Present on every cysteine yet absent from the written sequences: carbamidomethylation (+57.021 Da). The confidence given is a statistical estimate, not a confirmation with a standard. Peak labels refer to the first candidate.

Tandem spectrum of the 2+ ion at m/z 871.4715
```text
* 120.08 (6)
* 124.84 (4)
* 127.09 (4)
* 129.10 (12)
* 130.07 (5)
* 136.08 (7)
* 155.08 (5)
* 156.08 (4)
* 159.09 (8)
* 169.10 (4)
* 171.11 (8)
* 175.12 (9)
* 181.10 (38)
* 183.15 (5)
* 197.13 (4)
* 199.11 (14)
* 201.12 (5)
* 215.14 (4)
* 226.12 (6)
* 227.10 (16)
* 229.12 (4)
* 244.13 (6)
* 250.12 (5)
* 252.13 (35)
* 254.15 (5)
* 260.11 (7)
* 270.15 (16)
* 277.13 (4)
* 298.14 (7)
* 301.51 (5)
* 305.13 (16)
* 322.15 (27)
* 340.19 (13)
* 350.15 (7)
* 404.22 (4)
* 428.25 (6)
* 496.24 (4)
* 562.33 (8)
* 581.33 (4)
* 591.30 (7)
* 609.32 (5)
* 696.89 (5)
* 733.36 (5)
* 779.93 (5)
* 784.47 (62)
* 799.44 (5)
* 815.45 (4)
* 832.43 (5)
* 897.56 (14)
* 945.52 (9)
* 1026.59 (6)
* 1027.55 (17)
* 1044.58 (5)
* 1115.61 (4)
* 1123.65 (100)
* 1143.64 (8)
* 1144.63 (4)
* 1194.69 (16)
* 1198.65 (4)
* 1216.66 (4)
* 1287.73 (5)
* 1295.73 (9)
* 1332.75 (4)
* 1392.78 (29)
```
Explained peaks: 175.12 [y1 +R], 404.22 [y4 +TAG], 784.47 [y8], 897.56 [y9 +L], 1026.59 [y10 +E], 1123.65 [y11 +P], 562.33 [y11^2], 1194.69 [y12 +A], 1295.73 [y13 +T], 1392.78 [y14 +P], 696.89 [y14^2], 350.15 [b2 +WY], 322.15 [a2], 127.09 [int. PG-CO], 155.08 [int. PG], 169.10 [int. AP], 171.11 [int. GL], 181.10 [int. PT-H2O], 197.13 [int. LT-H2O], 199.11 [int. PT], 215.14 [int. LT], 227.10 [int. PE], 252.13 [int. PTA-H2O], 270.15 [int. PTA], 298.14 [int. APE], 340.19 [int. PEL], 496.24 [int. PTAPE], 609.32 [int. PTAPEL], 136.08 [Y immonium], 159.09 [W immonium]
Interpretation: WYPTAPELPGLLTAGR
Estimated probability: 0.99
Competing matches: none
Modifications: none
Mass error: +4.9 ppm
Matched intensity: 71%
Bonds covered: 9 of 15
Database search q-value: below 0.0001
Measured neutral mass: 1740.928 Da
Order taken from the database: W1-Y2, P9-L12, T13-G15

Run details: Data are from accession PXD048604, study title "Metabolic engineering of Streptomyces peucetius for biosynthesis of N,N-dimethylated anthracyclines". The sample analysed here came from Streptomyces peucetius subsp. caesius. Protease used: trypsin. Mass spectrometer: Q Exactive HF. Fragmentation method: HCD.